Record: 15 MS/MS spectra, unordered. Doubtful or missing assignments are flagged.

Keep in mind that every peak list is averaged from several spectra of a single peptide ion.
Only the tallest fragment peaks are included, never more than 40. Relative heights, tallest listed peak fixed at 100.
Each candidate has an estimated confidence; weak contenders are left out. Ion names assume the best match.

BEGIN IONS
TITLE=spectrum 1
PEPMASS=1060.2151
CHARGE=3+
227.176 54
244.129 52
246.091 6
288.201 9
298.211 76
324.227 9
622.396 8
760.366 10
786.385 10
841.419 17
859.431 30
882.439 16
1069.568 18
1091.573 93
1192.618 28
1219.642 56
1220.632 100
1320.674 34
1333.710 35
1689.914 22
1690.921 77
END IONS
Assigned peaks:
  288.201 y2
  298.211 int(ILA)
  324.227 int(PIL)
  760.366 b7
  841.419 b8-H2O
  859.431 b8
  1069.568 b10
  1091.573 y9
  1192.618 y10
  1320.674 y12
Likeliest peptide: QFADAVQVPILAN[Deamidated]ITEFGATPLFTTDELR
Confidence: fairly confident
Mods: deamidation on N13
Share of listed intensity explained: 43%
Cleavages seen: 7 of 28
Species: Escherichia coli

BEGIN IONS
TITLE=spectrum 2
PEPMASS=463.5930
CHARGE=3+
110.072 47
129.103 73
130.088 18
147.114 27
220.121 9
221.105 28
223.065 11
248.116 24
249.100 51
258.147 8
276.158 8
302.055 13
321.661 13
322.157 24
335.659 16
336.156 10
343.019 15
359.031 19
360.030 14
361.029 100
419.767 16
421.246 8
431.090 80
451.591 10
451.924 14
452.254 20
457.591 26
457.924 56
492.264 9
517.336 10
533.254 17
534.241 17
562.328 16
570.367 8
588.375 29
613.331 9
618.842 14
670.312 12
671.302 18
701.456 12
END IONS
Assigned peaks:
  110.072 imm H
  129.103 y1-H2O
  130.088 y1-NH3
  147.114 y1
  248.116 b2-H2O
  249.100 b2-NH3
  258.147 y2-H2O
  276.158 y2
  335.659 b6-H2O 2+
  336.156 b6-NH3 2+
  419.767 y7 2+
  457.591 precursor-H2O 3+
  457.924 precursor-NH3 3+
  492.264 b9-NH3 2+
  517.336 y4
  533.254 b5-H2O
  534.241 b5-NH3
  562.328 y10 2+
  570.367 y5-H2O
  588.375 y5
  613.331 b11-NH3 2+
  670.312 b6-H2O
  671.302 b6-NH3
  701.456 y6
Likeliest peptide: QHVADHLAKLEK
Confidence: confident
Mods: none
Share of listed intensity explained: 58%
Cleavages seen: 7 of 11

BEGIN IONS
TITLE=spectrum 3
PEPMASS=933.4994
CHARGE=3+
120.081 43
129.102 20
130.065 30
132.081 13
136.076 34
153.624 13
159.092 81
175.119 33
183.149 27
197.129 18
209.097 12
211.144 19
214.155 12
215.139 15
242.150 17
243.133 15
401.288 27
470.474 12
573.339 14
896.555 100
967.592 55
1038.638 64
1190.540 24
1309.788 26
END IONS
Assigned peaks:
  120.081 imm F
  159.092 imm W
  175.119 y1
  183.149 int(PL-CO)
  211.144 int(PL)
  214.155 a2
  242.150 b2
  401.288 y3
  573.339 y5
  896.555 y8
  967.592 y9
  1038.638 y10
  1190.540 b10
  1309.788 y13
Likeliest peptide: QLSEGFRDEQWISALAAPLLGDLLR
Confidence: fairly confident
Mods: none
Share of listed intensity explained: 75%
Cleavages seen: 9 of 24
Species: Escherichia coli

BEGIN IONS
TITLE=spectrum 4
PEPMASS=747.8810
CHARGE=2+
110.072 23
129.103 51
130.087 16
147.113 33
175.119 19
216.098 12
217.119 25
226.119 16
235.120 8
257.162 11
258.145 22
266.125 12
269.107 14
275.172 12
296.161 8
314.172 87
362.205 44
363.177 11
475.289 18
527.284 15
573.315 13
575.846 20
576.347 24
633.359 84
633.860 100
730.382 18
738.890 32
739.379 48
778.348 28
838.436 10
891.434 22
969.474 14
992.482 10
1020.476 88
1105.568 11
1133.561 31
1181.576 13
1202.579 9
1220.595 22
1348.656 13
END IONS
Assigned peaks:
  129.103 y1-H2O
  130.087 y1-NH3
  147.113 y1
  216.098 int(SQ)
  257.162 y2-H2O
  258.145 y2-NH3
  275.172 y2
  362.205 y3
  475.289 y4
  778.348 b7
  891.434 b8
  992.482 a9
  1020.476 b9
  1105.568 a10
  1133.561 b10
  1202.579 b11-H2O
  1220.595 b11
  1348.656 b12
Likeliest peptide: RANGYSELEISQK
Confidence: confident
Mods: none
Share of listed intensity explained: 42%
Cleavages seen: 6 of 12
Species: Escherichia coli

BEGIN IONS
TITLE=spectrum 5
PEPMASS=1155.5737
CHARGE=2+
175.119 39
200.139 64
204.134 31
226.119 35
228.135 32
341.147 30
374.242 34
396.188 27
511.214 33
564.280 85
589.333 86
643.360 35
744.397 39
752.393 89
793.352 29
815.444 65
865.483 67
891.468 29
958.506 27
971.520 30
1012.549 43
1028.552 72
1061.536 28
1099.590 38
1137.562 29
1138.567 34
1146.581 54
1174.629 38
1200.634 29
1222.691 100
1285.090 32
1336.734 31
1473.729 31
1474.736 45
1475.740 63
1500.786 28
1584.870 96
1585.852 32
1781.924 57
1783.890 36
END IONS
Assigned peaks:
  200.139 a2
  204.134 y2
  228.135 b2
  374.242 y4
  396.188 b4-H2O
  511.214 b5-H2O
  589.333 y7
  752.393 y8
  793.352 b9-H2O
  865.483 y9
  891.468 y18 2+
  1012.549 y10
  1146.581 precursor-H2O 2+
  1222.691 y12
  1336.734 y13
  1781.924 y18
Likeliest peptide: QVADN[Deamidated]PGGAYNPLFLYGGTGLGK
Confidence: fairly confident
Mods: deamidation on N5
Share of listed intensity explained: 44%
Cleavages seen: 10 of 22
Species: Escherichia coli

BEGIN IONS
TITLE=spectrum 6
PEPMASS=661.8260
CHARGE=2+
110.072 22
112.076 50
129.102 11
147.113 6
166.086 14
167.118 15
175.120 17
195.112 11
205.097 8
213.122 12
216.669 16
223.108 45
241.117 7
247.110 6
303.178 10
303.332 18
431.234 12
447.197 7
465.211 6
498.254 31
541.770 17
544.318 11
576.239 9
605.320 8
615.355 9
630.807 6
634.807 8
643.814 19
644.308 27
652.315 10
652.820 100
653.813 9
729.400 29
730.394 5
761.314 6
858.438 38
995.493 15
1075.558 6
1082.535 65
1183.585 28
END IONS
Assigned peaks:
  110.072 imm H
  112.076 a1
  175.120 y1
  213.122 a2
  223.108 b2-H2O
  241.117 b2
  303.178 y2
  431.234 y3
  447.197 b4-H2O
  465.211 b4
  498.254 y8 2+
  541.770 y9 2+
  544.318 y4
  576.239 b5-H2O
  615.355 y5
  652.820 precursor-H2O 2+
  729.400 y6
  730.394 y6 isotope
  761.314 b7-H2O
  858.438 y7
  995.493 y8
  1082.535 y9
  1183.585 y10
Likeliest peptide: [Acetyl]-PTSHENALQQR
Confidence: confident
Mods: acetylation on the N-terminus
Share of listed intensity explained: 73%
Cleavages seen: 10 of 10
Species: Escherichia coli

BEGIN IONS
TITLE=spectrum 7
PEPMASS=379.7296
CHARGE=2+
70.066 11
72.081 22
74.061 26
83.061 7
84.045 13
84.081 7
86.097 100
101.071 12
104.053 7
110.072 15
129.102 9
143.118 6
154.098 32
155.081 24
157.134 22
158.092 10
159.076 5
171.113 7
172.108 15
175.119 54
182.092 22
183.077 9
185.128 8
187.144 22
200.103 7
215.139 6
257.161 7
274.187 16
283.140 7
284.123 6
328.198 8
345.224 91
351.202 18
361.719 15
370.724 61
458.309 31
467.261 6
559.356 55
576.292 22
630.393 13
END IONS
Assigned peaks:
  72.081 imm V
  74.061 imm T
  84.045 imm Q-NH3
  86.097 imm L/I
  101.071 a1
  143.118 int(AV-CO)
  157.134 int(IA-CO)
  158.092 y1-NH3
  171.113 int(AV)
  172.108 a2
  175.119 y1
  182.092 b2-H2O
  183.077 b2-NH3
  185.128 int(IA)
  187.144 int(TI-CO)
  200.103 b2
  215.139 int(TI)
  257.161 y2-NH3
  274.187 y2
  283.140 b3-H2O
  284.123 b3-NH3
  328.198 y3-NH3
  345.224 y3
  370.724 precursor-H2O 2+
  458.309 y4
  467.261 b5-H2O
  559.356 y5
  630.393 y6
Likeliest peptide: QATIAVR
Confidence: confident
Mods: none
Share of listed intensity explained: 79%
Cleavages seen: 6 of 6
Species: Escherichia coli

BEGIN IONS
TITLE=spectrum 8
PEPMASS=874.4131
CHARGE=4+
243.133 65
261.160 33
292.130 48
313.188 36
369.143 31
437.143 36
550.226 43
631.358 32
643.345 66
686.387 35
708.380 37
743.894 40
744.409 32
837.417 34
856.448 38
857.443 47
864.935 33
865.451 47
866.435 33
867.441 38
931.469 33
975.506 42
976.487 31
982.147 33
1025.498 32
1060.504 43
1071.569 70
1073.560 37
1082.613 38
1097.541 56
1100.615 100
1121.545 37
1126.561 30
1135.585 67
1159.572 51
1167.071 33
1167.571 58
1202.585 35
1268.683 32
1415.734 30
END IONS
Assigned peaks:
  313.188 int(QLA)
  369.143 b3-NH3
  631.358 y6
  837.417 y15 2+
  866.435 b8-H2O
  867.441 b8-NH3
  931.469 y9
  975.506 y17 2+
  1060.504 y10
  1126.561 y20 2+
  1159.572 y11
Likeliest peptide: QEQLAVTNN[Deamidated]DENSTYLIQSWVENADGVKDGR
Confidence: doubtful
Other candidates: QEQLAVTN[Deamidated]NDENSTYLIQSWVENADGVKDGR [doubtful]; QEQLAVTNNDEN[Deamidated]STYLIQSWVENADGVKDGR [doubtful]
The site of the modification is ambiguous.

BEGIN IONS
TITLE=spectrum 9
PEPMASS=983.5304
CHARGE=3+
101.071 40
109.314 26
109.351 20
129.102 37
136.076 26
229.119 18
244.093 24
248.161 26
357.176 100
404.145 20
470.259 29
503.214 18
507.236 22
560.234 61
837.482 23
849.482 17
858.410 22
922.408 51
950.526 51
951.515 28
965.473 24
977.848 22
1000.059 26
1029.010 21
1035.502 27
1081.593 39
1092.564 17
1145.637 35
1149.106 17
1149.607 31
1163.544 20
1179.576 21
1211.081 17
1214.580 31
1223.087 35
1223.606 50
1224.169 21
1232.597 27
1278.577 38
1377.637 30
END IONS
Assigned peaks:
  101.071 imm Q
  129.102 y1-H2O
  136.076 imm Y
  248.161 y2
  404.145 b3
  503.214 b4
  560.234 b5
  837.482 y15 2+
  950.526 y17 2+
  977.848 precursor-NH3 3+
  1000.059 y18 2+
  1081.593 y19 2+
  1092.564 b20 2+
  1145.637 y20 2+
  1149.106 b21 2+
  1149.607 b21 2+ isotope
Likeliest peptide: Q[Gln->pyro-Glu]YEVGVKYVPEDRPIVVTGALYQLTK
Confidence: fairly confident
Mods: cyclisation to pyroglutamate on Q1
Share of listed intensity explained: 40%
Cleavages seen: 11 of 25

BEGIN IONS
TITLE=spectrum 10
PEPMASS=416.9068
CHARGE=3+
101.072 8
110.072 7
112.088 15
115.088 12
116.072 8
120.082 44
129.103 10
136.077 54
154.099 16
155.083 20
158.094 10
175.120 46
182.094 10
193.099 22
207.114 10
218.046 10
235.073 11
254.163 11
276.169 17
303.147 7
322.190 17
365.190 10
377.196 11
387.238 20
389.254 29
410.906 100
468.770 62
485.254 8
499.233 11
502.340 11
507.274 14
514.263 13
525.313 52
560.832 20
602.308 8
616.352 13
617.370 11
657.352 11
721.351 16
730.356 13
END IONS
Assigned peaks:
  101.072 a1
  112.088 imm R-NH3
  136.077 imm Y
  158.094 y1-NH3
  175.120 y1
  182.094 b2-H2O
  276.169 y2
  365.190 b6-H2O 2+
  387.238 y6 2+
  389.254 y3
  410.906 precursor-H2O 3+
  468.770 y7 2+
  502.340 y4
  525.313 y8 2+
  560.832 y9 2+
  617.370 y5
  730.356 b6-NH3
Likeliest peptide: QALYRDILTR
Confidence: confident
Mods: none
Share of listed intensity explained: 61%
Cleavages seen: 9 of 9
Species: Escherichia coli

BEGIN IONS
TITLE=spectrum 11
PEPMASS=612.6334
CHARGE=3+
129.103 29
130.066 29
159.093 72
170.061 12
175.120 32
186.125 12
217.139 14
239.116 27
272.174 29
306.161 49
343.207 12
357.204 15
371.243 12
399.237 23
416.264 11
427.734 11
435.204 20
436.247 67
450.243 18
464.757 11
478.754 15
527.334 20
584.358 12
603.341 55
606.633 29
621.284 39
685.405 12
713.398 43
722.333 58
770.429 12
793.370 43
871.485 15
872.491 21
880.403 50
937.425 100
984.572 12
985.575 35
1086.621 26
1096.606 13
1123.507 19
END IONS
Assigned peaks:
  159.093 imm W
  175.120 y1
  186.125 int(KG)
  306.161 y2
  357.204 b6 2+
  371.243 a3
  399.237 b3
  435.204 y3
  450.243 b7 2+
  478.754 b8 2+
  527.334 b4
  584.358 b5
  606.633 precursor-H2O 3+
  621.284 y4
  685.405 a6
  713.398 b6
  722.333 y5
  793.370 y6
  880.403 y7
  937.425 y8
  1123.507 y9
Likeliest peptide: REIKGEWGSATWEMR
Confidence: confident
Mods: none
Share of listed intensity explained: 61%
Cleavages seen: 12 of 14
Species: Escherichia coli

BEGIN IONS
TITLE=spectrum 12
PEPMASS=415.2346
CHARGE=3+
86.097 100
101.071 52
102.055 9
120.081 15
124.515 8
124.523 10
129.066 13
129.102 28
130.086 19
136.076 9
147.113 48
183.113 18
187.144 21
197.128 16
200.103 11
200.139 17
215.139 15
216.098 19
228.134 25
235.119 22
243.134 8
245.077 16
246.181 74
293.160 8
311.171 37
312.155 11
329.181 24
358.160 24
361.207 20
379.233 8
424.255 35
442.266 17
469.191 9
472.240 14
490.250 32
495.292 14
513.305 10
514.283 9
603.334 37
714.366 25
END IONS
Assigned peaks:
  86.097 imm L/I
  101.071 a1
  102.055 imm E
  129.102 y1-H2O
  130.086 y1-NH3
  147.113 y1
  187.144 int(TI-CO)
  197.128 int(TI-H2O)
  200.103 int(AQ)
  200.139 a2
  215.139 int(TI)
  228.134 b2
  243.134 int(LE)
  245.077 int(ED)
  246.181 y2
  311.171 b3-H2O
  312.155 b3-NH3
  329.181 b3
  358.160 int(LED)
  361.207 y3
  424.255 b4-H2O
  442.266 b4
  472.240 y4-H2O
  490.250 y4
  495.292 b5-H2O
  513.305 b5
  603.334 y5
  714.366 y6-NH3
Likeliest peptide: QVTIAQLEDVK
Confidence: confident
Mods: none
Share of listed intensity explained: 84%
Cleavages seen: 9 of 10
Species: Escherichia coli

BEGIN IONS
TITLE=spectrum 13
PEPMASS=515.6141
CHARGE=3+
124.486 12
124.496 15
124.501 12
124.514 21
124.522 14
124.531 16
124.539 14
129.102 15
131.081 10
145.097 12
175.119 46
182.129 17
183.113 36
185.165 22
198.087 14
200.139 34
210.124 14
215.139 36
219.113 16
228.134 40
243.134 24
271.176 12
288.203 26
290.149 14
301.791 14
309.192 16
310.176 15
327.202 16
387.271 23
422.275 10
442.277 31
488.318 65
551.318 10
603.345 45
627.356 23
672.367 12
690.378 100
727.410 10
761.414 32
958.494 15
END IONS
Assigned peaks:
  175.119 y1
  200.139 a2
  210.124 b2-H2O
  215.139 int(LE-CO)
  228.134 b2
  243.134 int(LE)
  271.176 y2-NH3
  288.203 y2
  309.192 b3-H2O
  310.176 b3-NH3
  327.202 b3
  387.271 y3
  422.275 b4-H2O
  488.318 y4
  551.318 b5-H2O
  603.345 y5
  672.367 y6-H2O
  690.378 y6
  761.414 y7
  958.494 y10-H2O
Likeliest peptide: QVVLEGGTASDTVIR
Confidence: confident
Mods: none
Share of listed intensity explained: 64%
Cleavages seen: 9 of 14

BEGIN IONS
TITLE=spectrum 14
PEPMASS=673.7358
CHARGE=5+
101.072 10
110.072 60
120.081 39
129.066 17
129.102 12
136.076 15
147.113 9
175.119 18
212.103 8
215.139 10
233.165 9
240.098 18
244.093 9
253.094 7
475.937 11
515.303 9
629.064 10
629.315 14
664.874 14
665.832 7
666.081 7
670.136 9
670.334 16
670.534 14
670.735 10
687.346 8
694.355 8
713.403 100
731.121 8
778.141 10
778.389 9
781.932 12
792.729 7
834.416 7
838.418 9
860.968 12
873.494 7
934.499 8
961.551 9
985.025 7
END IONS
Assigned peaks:
  101.072 a1
  110.072 imm H
  120.081 imm F
  136.076 imm Y
  175.119 y1
  240.098 b2-NH3
  253.094 int(HD)
  475.937 y13 3+
  515.303 y9 2+
  664.874 y12 2+
  670.136 precursor-H2O 5+
  670.334 precursor-NH3 5+
  670.534 precursor-NH3 5+ isotope
  670.735 precursor-NH3 5+ 2nd isotope
  687.346 b6-H2O
  713.403 y13 2+
  781.932 y14 2+
  792.729 y21 3+
  834.416 b7-H2O
  838.418 y22 3+
  860.968 y16 2+
  873.494 y8
  934.499 y17 2+
  985.025 y18 2+
Likeliest peptide: QQSTFLFHDYETFGTHPALDRPAQFAAIR
Confidence: fairly confident
Mods: none
Share of listed intensity explained: 73%
Cleavages seen: 11 of 28
Species: Escherichia coli

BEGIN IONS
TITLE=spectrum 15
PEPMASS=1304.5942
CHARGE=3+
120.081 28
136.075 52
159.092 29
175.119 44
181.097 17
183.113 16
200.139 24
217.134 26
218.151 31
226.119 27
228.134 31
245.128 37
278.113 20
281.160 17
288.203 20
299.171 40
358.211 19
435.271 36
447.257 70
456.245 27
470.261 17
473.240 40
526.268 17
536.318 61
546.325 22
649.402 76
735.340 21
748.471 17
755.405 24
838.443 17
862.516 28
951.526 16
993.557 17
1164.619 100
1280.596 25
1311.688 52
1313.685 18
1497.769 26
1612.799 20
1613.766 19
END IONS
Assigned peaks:
  120.081 imm F
  136.075 imm Y
  159.092 imm W
  175.119 y1
  200.139 a2
  217.134 int(PF-CO)
  228.134 b2
  245.128 int(PF)
  278.113 int(NY)
  281.160 b3-H2O
  288.203 y2
  299.171 b3
  358.211 int(PFL)
  435.271 y3
  473.240 int(PFLD)
  526.268 b5-NH3
  536.318 y4
  649.402 y5
  735.340 int(PFLDFD)
  748.471 y6
  862.516 y7
  993.557 y8
  1164.619 y10
  1311.688 y11
  1497.769 y12
  1612.799 y13
Likeliest peptide: QVAPFLDFDC[Carbamidomethyl]GEN[Deamidated]SAIAAN[Deamidated]NYDWFGNMNVLTFLR
Confidence: doubtful
Other candidates: QVAPFLDFDC[Carbamidomethyl]GENSAIAAN[Deamidated]N[Deamidated]YDWFGNMNVLTFLR [doubtful]; QVAPFLDFDC[Carbamidomethyl]GEN[Deamidated]SAIAANN[Deamidated]YDWFGNMNVLTFLR [doubtful]
The site of the modification is ambiguous.
Species: Escherichia coli

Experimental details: Biological source: Escherichia coli. Fragmentation = HCD.